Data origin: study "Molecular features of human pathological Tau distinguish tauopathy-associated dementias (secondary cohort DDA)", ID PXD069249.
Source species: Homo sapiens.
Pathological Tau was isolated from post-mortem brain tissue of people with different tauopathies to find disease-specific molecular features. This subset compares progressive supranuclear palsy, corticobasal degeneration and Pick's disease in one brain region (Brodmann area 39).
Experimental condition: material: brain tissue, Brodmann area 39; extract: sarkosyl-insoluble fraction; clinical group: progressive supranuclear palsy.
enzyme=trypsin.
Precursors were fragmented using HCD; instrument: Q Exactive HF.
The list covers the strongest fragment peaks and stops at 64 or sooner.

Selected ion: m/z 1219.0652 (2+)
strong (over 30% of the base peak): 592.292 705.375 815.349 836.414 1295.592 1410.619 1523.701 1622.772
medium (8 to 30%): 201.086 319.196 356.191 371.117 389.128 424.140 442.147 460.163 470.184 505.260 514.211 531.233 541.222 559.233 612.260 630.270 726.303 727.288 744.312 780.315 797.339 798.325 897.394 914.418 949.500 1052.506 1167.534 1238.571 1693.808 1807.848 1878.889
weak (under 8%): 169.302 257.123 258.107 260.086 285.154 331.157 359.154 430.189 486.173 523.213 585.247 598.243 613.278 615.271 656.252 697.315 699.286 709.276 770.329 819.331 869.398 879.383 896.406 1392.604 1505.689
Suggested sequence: AEGSDVANAVLDGADCIMLSGETAK
Probability correct: 99%
Formula: C99H165N27O40S2 | Calculated monoisotopic mass: 2436.1149 Da | Precursor error: +0.4 ppm | Cleavages seen: 19 of 24 | Source protein: Pyruvate kinase PKM (PKM, P14618) | Protein positions: 343-367 | Protein's organism: Homo sapiens | Observed mass: 2436.116 Da
Fragment ions: 319.196 is y(3); 505.260 is y(5); 592.292 is y(6); 705.375 is y(7); 836.414 is y(8); 949.500 is y(9); 1052.506 is y(10); 1167.534 is y(11); 1238.571 is y(12); 1295.592 is y(13); 1410.619 is y(14); 1523.701 is y(15); 1622.772 is y(16); 1693.808 is y(17); 1807.848 is y(18); 1878.889 is y(19); 201.086 is b(2); 258.107 is b(3); 460.163 is b(5); 559.233 is b(6); 630.270 is b(7); 744.312 is b(8); 815.349 is b(9); 914.418 is b(10); 1392.604 is y(14)-H2O; 1505.689 is y(15)-H2O; 541.222 is b(6)-H2O; 612.260 is b(7)-H2O; 726.303 is b(8)-H2O; 727.288 is b(8)-NH3; 797.339 is b(9)-H2O; 798.325 is b(9)-NH3; 896.406 is b(10)-H2O; 897.394 is b(10)-NH3; 257.123 is internal ANA; 260.086 is internal GSD; 285.154 is internal VAN; 356.191 is internal VANA; 359.154 is internal GSDV; 389.128 is internal EGSD